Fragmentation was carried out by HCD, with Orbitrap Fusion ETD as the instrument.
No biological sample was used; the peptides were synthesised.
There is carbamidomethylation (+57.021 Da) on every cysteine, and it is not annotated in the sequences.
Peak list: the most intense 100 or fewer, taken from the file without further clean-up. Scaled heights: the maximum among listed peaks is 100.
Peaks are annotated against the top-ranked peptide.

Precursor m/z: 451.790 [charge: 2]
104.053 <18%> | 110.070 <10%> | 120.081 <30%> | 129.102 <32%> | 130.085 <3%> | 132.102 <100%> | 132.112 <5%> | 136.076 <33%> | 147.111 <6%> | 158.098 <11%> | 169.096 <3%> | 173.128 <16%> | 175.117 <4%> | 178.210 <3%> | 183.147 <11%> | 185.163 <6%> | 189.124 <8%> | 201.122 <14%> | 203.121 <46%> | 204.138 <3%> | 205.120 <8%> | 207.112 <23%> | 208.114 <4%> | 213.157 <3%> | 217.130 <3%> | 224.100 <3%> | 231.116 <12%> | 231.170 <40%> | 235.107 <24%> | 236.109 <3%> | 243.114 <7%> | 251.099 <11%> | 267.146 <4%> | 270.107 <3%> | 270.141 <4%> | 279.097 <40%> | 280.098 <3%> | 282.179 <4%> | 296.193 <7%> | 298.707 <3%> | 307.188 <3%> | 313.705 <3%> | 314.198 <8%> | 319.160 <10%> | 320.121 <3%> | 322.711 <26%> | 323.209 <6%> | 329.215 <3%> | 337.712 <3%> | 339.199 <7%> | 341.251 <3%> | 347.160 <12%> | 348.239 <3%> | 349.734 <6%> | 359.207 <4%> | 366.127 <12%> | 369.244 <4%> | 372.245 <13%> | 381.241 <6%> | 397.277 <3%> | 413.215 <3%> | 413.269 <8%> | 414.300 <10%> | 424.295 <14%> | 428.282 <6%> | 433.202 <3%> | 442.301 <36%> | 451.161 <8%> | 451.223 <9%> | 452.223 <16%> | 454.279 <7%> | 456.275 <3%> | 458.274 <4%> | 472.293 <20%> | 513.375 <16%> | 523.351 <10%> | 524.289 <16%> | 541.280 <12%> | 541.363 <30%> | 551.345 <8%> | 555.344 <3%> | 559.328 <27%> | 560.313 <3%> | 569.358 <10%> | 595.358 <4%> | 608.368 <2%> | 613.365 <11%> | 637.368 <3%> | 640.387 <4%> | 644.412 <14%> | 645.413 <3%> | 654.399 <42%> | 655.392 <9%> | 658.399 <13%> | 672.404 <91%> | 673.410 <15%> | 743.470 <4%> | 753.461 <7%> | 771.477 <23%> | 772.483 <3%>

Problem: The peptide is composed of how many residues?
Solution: Number of residues: 8.

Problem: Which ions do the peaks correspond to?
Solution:
132.10  y1+ +L
231.17  y2+ +V
231.12  b2+ +MV
359.21  b3+ +K
472.29  b4+ +L
559.33  b5+ +S
672.40  b6+ +I
771.48  b7+ +V
213.16  y2-H2O+
413.27  y4-H2O+
454.28  b4-H2O+
654.40  b6-H2O+
655.39  b6-NH3+
753.46  b7-H2O+
203.12  a2+
644.41  a6+
329.22  internal-KLS
341.25  internal-VKL
428.28  internal-VKLS
442.30  internal-KLSI
104.05  M immonium
645.41  a6+ isotope
673.41  b6+ isotope
772.48  b7+ isotope

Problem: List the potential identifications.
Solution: MVKLSIVL (very strong, 99%)

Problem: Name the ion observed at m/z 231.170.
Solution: Peak m/z 231.170 -> y2+: the last 2 residues (VL), charge 1+.

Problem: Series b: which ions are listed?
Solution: b2, b3, b4, b5, b6 and b7.